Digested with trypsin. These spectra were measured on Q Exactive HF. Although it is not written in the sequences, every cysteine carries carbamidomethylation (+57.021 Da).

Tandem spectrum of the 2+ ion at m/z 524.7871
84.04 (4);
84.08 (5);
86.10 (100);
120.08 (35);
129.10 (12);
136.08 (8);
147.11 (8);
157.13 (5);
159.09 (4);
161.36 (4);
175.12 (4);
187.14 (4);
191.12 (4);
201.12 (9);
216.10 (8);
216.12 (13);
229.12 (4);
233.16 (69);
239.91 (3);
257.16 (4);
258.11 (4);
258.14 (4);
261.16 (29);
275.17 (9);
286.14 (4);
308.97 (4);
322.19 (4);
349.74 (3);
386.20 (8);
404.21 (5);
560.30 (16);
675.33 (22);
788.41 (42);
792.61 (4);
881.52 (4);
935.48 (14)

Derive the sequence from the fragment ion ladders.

Precursor m/z 524.7871, charge 2+, neutral mass 1047.560 Da.

y ions in order from the C-terminus, measured from water plus a proton (19.018):
y1 147.11: +128.09 = K
y2 275.17: +128.06 = Q
y3 404.21: +129.04 = E
y 560.30: +156.09 = maybe R, or G + V; order not shown
y 675.33: +115.03 = D
y 788.41: +113.08 = L/I
y 935.48: +147.07 = F
Remainder from the last y ion to MH+: 113.09 = L/I

Partial sequence: LFLD[gap 156.09]EQK. L is written for L/I.

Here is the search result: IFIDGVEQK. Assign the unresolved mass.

The gap of 156.09 is GV, calculated 156.090.
Whole peptide: calculated 1047.560 Da, measured 1047.560.

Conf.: 99%
Fragment annotation: 86.10 [immonium L/I] | 233.16 [a_2] | 788.41 [y_7] | 120.08 [immonium F] | 261.16 [b_2] | 675.33 [y_6] | 560.30 [y_5] | 935.48 [y_8] | 129.10 [y_1-18] | 201.12 [int(ID-28)] | 275.17 [y_2] | 147.11 [y_1] | 386.20 [y_3-18] | 404.21 [y_3] | 84.08 [immonium K-17] | 229.12 [int(ID)] | 258.14 [y_2-17] | 84.04 [immonium E-18] | 286.14 [int(IDG)]